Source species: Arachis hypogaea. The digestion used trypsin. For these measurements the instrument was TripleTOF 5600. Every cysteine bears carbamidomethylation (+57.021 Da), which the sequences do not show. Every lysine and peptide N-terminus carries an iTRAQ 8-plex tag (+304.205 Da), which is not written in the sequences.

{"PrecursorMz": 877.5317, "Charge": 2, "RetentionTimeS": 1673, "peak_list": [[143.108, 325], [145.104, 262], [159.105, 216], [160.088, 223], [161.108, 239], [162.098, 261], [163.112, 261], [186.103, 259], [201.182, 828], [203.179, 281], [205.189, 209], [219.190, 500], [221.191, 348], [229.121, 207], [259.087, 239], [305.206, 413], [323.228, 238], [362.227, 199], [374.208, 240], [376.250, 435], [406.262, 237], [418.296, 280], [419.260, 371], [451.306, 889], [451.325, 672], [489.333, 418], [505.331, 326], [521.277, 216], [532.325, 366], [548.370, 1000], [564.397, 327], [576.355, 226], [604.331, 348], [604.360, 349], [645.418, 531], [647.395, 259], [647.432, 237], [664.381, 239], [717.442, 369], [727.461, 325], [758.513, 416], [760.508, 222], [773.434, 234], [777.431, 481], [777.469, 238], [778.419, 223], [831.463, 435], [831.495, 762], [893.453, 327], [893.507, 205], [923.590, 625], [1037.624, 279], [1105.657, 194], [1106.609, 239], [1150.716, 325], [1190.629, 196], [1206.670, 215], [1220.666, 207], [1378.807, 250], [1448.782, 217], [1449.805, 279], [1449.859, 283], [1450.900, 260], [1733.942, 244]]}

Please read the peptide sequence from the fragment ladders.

Precursor: m/z 877.5317; charge: 2+; neutral mass: 1753.049 Da.

y series, C-terminal residue first, counted from water plus a proton (19.018):
y1 451.325: +432.307 = K(+304.21)
y2 564.397: +113.072 = L/I
y3 727.461: +163.064 = Y
y5 923.590: +196.129 = a gap, perhaps P + V
y6 1037.624: +114.034 = N
y7 1150.716: +113.092 = L/I
The last y ion falls 603.34 short of MH+, which corresponds to residues left unassigned

Take a proton (1.007) as the start and read the b series from the N-terminus:
b1 376.250: +375.243 = A with the terminal +304.21
b2 489.333: +113.083 = L/I
b3 604.360: +115.027 = D
b4 717.442: +113.082 = L/I
b5 831.495: +114.053 = N

Together the steps give ALDLN<gap 196.129>YLK, with each open stretch written as its mass. L = Leu or Ile.

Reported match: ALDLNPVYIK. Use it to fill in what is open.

PV weighs 196.121, for the gap of 196.129.
Peptide mass: 1753.060 Da (calculated).

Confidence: high
Peak annotations: 451.325 [y1 +K], 564.397 [y2 +I], 727.461 [y3 +Y], 923.590 [y5 +PV], 1037.624 [y6 +N], 1150.716 [y7 +L], 1378.807 [y9 +LD], 376.250 [b1 +A], 489.333 [b2 +L], 604.360 [b3 +D], 717.442 [b4 +L], 831.495 [b5 +N], 576.355 [a3]